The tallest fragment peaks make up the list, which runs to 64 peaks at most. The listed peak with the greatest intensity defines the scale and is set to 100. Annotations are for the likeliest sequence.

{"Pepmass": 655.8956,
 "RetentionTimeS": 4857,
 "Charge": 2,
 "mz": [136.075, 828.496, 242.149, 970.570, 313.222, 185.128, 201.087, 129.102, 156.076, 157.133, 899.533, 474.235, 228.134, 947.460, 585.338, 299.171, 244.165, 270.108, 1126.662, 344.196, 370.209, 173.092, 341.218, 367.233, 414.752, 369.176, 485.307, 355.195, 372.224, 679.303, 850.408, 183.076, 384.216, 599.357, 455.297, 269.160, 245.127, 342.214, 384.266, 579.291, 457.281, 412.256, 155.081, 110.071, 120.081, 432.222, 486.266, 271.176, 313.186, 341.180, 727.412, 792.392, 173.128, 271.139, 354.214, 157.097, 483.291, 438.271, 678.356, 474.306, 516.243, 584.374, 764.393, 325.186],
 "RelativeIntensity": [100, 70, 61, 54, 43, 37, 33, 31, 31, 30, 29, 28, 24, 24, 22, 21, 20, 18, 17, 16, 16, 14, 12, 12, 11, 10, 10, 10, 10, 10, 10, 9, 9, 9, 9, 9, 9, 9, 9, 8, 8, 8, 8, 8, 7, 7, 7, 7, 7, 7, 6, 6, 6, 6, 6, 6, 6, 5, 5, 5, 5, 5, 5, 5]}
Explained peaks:
244.165  y2 +PK
372.224  y3 +Q
485.307  y4 +L
584.374  y5 +V
828.496  y7 +PF
414.752  y7++
899.533  y8 +A
970.570  y9 +A
1126.662  y11 +GV
599.357  y12++ +A
185.128  b2 +LA
242.149  b3 +G
341.218  b4 +V
412.256  b5 +A
483.291  b6 +A
727.412  b8 +PF
129.102  y1-H2O
354.214  y3-H2O
355.195  y3-NH3
157.133  a2
313.222  a4
455.297  a6
228.134  int. AGV
299.171  int. AGVA
344.196  int. PFV
438.271  int. VLQP
457.281  int. PFVL
585.338  int. PFVLQ
120.081  immonium F
Peptide candidates: {"LAGVAAPFVLQPK": 0.99}
Modified residues: none
Molecular formula: C63H103N15O15
Intensity explained: 56%
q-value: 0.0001
Neutral mass: 1309.777 Da
Residues the ladder does not order: P7-F8, P12-K13

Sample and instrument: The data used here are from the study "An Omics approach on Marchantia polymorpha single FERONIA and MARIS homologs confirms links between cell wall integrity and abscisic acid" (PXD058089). Sample organism: Marchantia polymorpha. The sample: run type: fraction series; material: thallus with rhizoids; pooled conditions: Tak-1, Tak-2, Mpfer-1, Mpmri-1; extract: strong cation exchange fractionation; fraction: SCX fraction 5. Proteins were subjected to digestion with trypsin. Fragment spectra were generated by HCD and measured on Q Exactive Plus.